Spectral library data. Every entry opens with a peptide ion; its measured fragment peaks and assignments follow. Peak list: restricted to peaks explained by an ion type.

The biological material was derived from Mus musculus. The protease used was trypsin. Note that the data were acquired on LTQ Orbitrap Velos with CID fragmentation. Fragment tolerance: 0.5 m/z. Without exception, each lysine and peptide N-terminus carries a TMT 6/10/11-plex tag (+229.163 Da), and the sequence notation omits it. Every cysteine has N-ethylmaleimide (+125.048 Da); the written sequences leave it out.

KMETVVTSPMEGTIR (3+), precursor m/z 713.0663
402.20 / 10 <y7^2+>
424.17 / 24 <b3^2+>
446.18 / 26 <y4>
474.72 / 34 <b4^2+>
524.42 / 79 <b5^2+>
573.89 / 73 <b6^2+>
615.44 / 29 <b7-H2O^2+>
624.45 / 41 <b7^2+>
658.97 / 38 <b8-H2O^2+>
667.92 / 32 <b8^2+>
706.95 / 22 <prec-H2O^3+>
781.82 / 12 <b10^2+>
785.29 / 10 <y7-H2O>
803.36 / 60 <y7>
804.24 / 10 <y7 13C>
846.48 / 26 <b11^2+>
890.41 / 33 <y8>
891.39 / 8 <y8 13C>
916.51 / 8 <b13-H2O^2+>
982.15 / 8 <b14^2+>
991.31 / 100 <y9>
992.23 / 45 <y9 13C>
1090.46 / 33 <y10>
1290.55 / 9 <y12>
Est. probability: 99%